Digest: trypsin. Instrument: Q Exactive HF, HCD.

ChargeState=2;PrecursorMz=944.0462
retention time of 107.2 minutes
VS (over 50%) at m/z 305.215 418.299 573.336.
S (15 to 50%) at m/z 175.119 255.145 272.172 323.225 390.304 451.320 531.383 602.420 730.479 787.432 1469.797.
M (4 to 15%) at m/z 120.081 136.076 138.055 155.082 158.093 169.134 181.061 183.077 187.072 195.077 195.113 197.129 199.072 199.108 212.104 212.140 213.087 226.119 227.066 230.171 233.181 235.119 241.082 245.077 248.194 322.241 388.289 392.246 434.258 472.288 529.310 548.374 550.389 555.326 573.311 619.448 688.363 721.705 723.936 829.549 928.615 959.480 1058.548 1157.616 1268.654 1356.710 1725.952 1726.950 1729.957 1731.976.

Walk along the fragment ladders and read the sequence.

Precursor at m/z 944.0462 and 2+, hence neutral mass 1886.078 Da.

y series read C-terminus first; origin at water plus a proton (19.018):
y1 175.119: +156.101 = R
y2 272.172: +97.053 = P
y4 472.288: +200.116 = a gap that fits L/I + S, or T + V (order open)
y5 573.336: +101.048 = T
y6 688.363: +115.027 = D
y7 787.432: +99.069 = V
y9 959.480: +172.048 = a gap that fits D + G (order open)
y10 1058.548: +99.068 = V
y11 1157.616: +99.068 = V
y13 1356.710: +199.094 = a gap that fits A + Q (order open)
y14 1469.797: +113.087 = L/I
From: last y ion; to: whole peptide (MH+); difference: 417.29 = L/I with the terminal +304.21

b ions read from the N-terminal end; the starting point is a proton (1.007):
b1 418.299: +417.292 = L/I with the terminal +304.21
b2 531.383: +113.084 = L/I
b3 602.420: +71.037 = A
b4 730.479: +128.059 = Q
b5 829.549: +99.070 = V
b6 928.615: +99.066 = V

Putting the steps together: [+304.2071]-LLAQVV[172.048]VDT[200.116]PR. This is not a full sequence. L = Leu or Ile.

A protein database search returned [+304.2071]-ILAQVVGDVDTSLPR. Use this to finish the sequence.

Gap 172.048 -> GD (172.048)
Gap 200.116 -> SL (200.116)
Whole peptide: calculated 1886.080 Da, measured 1886.078.

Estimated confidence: very strong
Labelled peaks: [(158.09, "y1-NH3"), (175.12, "y1"), (255.15, "y2-NH3"), (272.17, "y2"), (305.22, "cleaved tag"), (390.30, "a1"), (418.30, "b1"), (472.29, "y4"), (531.38, "b2"), (555.33, "y5-H2O"), (573.34, "y5"), (602.42, "b3"), (688.36, "y6"), (730.48, "b4"), (787.43, "y7"), (829.55, "b5"), (928.62, "b6"), (959.48, "y9"), (1058.55, "y10"), (1157.62, "y11"), (1268.65, "y12-NH3"), (1356.71, "y13"), (1469.80, "y14")]